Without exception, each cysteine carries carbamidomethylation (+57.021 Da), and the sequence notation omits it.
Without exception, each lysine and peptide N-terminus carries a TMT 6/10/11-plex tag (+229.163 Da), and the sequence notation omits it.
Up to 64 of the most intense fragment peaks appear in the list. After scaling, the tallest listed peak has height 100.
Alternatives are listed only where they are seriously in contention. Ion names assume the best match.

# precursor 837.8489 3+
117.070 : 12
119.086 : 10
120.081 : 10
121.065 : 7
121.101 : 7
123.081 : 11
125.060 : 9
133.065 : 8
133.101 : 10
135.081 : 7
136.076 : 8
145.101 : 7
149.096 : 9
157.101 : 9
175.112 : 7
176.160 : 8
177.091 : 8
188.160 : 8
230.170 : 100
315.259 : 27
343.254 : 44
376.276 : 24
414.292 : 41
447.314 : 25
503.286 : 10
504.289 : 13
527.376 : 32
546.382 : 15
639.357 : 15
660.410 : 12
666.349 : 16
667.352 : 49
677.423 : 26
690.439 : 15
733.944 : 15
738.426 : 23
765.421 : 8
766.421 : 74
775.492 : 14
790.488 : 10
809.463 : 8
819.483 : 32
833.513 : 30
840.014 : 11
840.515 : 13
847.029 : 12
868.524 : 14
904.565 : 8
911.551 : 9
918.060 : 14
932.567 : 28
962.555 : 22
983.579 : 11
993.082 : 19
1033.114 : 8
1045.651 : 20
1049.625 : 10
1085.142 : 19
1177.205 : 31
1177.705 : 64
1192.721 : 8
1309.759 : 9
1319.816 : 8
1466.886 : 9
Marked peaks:
- y1 +K, 376.276
- y2 +A, 447.314
- y3 +V, 546.382
- y4 +M, 677.423
- y6 +GV, 833.513
- y7 +E, 962.555
- y8 +K, 1319.816
- y8++, 660.410
- y9 +F, 1466.886
- y9++, 733.944
- y10++ +L, 790.488
- y11++ +L, 847.029
- y12++ +E, 911.551
- y13++ +Y, 993.082
- y14++ +I, 1049.625
- y15++ +A, 1085.142
- b1 +I, 343.254
- b2 +A, 414.292
- b3 +I, 527.376
- b4 +Y, 690.439
- b5 +E, 819.483
- b6 +L, 932.567
- b7 +L, 1045.651
- b8 +F, 1192.721
- b9++ +K, 775.492
- b10++ +E, 840.014
- b11++ +G, 868.524
- b12++ +V, 918.060
- b13++ +M, 983.579
- b14++ +V, 1033.114
- a1, 315.259
- internal ELLF, 503.286
- immonium F, 120.081
- immonium Y, 136.076
- whole tag, 230.170
- b10++ iso1, 840.515
Peptide call: IAIYELLFKEGVMVAK, probability 99%
Formula: C111[13C]12H202N21[15N]3O28S; Error: +3.7 ppm; Intensity explained: 61%; Backbone bonds with an ion: 15 of 15; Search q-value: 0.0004; Residues the ladder does not order: none

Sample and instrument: The material is from Mus musculus. Sample conditions: strain: C57BL/6N; material: small intestine; extract: glycopeptide enriched (ZIC-HILIC); sex: 5 male and 5 female mice plus pooled reference in one TMT set. Digestion of the proteins employed trypsin. For these measurements the instrument was Orbitrap Exploris 240 and fragmentation was done by HCD.